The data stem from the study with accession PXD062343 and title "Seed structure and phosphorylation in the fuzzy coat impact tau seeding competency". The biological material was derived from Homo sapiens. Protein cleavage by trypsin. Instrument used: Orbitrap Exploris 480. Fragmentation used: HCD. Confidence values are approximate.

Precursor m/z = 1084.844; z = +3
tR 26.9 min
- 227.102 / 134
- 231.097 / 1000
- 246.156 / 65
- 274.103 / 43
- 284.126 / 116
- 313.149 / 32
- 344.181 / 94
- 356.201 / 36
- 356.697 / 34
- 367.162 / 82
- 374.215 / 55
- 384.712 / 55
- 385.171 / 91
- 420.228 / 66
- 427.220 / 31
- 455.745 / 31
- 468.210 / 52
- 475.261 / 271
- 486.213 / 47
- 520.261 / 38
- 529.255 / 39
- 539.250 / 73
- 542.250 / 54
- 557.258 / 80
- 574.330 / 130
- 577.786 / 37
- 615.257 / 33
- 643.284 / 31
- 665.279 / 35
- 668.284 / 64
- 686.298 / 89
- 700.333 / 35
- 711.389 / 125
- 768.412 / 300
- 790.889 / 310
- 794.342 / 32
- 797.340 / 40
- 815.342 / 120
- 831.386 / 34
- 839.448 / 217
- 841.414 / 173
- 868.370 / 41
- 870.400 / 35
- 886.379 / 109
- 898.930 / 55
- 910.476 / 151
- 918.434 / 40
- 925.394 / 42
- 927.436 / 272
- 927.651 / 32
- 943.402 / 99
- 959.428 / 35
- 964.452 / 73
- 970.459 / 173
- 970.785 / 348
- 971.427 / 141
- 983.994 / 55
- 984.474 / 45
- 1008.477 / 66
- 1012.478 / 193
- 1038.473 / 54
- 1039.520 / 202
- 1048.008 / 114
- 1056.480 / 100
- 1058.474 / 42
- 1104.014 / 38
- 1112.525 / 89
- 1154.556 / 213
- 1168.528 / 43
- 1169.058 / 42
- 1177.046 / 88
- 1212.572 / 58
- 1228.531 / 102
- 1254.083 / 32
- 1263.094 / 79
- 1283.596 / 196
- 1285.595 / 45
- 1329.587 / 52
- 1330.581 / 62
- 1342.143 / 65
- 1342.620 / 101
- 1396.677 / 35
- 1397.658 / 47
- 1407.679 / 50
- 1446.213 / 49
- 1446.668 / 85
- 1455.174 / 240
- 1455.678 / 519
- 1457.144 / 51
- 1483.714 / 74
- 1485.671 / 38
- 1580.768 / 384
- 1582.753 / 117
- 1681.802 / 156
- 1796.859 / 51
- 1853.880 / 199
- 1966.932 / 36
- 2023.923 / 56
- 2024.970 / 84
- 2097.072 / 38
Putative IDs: {"TEIPEGTTAEEAGIGDTPSLEDEAAGHVTQAR": "99%"}
Elemental formula: C134H214N38O56 | Calculated monoisotopic mass: 3251.5066 Da | Matched intensity: 74% | Protein: Isoform Tau-C of Microtubule-associated protein tau (MAPT, P10636-5) | Species: Homo sapiens | Observed mass: 3251.510 Da
Peak annotations: b2+ (231.097), y29++ 13C (1455.678), y15+ (1580.768), y29+++ 13C (970.785), y15++ (790.889), y7+ (768.412), y18++ (927.436), y4+ (475.261), y29++ (1455.174), y8+ (839.448), y11+ (1154.556), y10+ (1039.520), y18+ (1853.880), y12+ (1283.596), y20++ (1012.478), y16++ (841.414), y29+++ (970.459), y16+ (1681.802), y9+ (910.476), int. PE (227.102), y5+ (574.330), y6+ (711.389), int. PEG (284.126), y21++ (1048.008), b3+ (344.181), int. PEGT (385.171), y22++ (1112.525), y23++ (1177.046), y29-NH3++ (1446.668), int. PEGTTA (557.258), y25++ (1263.094), y14+ (1483.714), y8++ (420.228), y2+ (246.156), y27++ (1342.143), y24++ (1212.572), y19++ (983.994), y7++ (384.712), y3+ (374.215), y17++ (898.930), y17+ (1796.859), y28-H2O++ (1397.658), y23-NH3++ (1168.528), int. GDT (274.103), y18-H2O++ (918.434), y10++ (520.261), y22-NH3++ (1104.014), y11++ (577.786), y19+ (1966.932), y6++ (356.201), y13+ (1396.677), y25-H2O++ (1254.083), int. PSLE (427.220), y9++ (455.745)